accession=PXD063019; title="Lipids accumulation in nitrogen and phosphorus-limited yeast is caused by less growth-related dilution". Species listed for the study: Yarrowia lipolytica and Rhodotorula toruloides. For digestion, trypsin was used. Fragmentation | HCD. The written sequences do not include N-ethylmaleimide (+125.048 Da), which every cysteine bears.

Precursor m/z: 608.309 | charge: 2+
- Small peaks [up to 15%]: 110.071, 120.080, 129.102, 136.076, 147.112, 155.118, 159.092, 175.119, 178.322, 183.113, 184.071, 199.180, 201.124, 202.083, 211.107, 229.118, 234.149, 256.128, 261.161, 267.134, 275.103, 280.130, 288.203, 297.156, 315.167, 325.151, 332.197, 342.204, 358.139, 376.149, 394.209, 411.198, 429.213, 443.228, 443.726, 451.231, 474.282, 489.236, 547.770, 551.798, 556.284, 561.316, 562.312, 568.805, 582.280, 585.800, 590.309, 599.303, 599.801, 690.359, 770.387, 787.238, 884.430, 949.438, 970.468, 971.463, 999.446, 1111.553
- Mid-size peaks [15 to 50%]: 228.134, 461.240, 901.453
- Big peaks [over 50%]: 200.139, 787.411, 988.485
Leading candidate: NLSNPESWLR (confidence 99%)
Mods: none; Monoisotopic mass: 1214.6044 Da; Matched intensity: 77%; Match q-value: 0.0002; Neutral mass: 1214.603 Da; Residues whose order the peaks leave open: N1-L2
Interpreted peaks: 159.09 is W immonium, 175.12 is y1, 183.11 is int LS-H2O, 184.07 is int SN-H2O, 200.14 is a2, 201.12 is int LS, 202.08 is int SN, 211.11 is b2-NH3, 228.13 is b2, 288.20 is y2, 297.16 is b3-H2O, 315.17 is b3, 394.21 is y6^2, 411.20 is b4-H2O, 429.21 is b4, 451.23 is y7^2, 474.28 is y3, 561.32 is y4, 599.30 is prec-H2O^2, 599.80 is prec-NH3^2, 690.36 is y5, 770.39 is y6-NH3, 787.41 is y6, 884.43 is y7-NH3, 901.45 is y7, 970.47 is y8-H2O, 971.46 is y8-NH3, 988.49 is y8